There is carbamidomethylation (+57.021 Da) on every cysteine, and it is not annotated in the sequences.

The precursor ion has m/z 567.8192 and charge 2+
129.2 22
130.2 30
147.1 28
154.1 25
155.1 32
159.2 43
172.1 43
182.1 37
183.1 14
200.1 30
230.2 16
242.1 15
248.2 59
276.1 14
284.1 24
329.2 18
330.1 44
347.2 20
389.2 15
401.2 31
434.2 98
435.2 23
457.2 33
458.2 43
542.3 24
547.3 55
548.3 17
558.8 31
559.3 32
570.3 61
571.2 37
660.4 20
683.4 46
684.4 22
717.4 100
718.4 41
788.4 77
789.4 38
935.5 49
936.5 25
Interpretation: QAFAGLLWTK (very high, 99%)
Molecular formula: C55H83N13O13
Error: +0.5 ppm
Explained intensity: 77%
Protein match: Uncharacterized protein (Tery_1943, Q113X7)
Species: Trichodesmium erythraeum
Observed mass: 1133.624 Da
Explained peaks: 129.2 [y1-H2O+], 147.1 [y1+], 159.2 [Imm-W], 172.1 [a2+], 182.1 [b2-H2O+], 200.1 [b2+], 230.2 [y2-H2O+], 248.2 [y2+], 329.2 [b3-H2O+], 330.1 [b3-NH3+], 347.2 [b3+], 401.2 [b4-NH3+], 434.2 [y3+], 435.2 [y3+ iso1], 457.2 [b5-H2O+], 547.3 [y4+], 548.3 [y4+ iso1], 558.8 [p-H2O++], 570.3 [b6-H2O+], 660.4 [y5+], 683.4 [b7-H2O+], 717.4 [y6+], 718.4 [y6+ iso1], 788.4 [y7+], 789.4 [y7+ iso1], 935.5 [y8+], 936.5 [y8+ iso1]

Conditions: The analysed material came from Trichodesmium erythraeum IMS101. Sample details: strain: IMS101. The peptides come from proteins digested with trypsin. Data were collected on Orbitrap Fusion. MS2 resolution: low (0.5 m/z tolerance).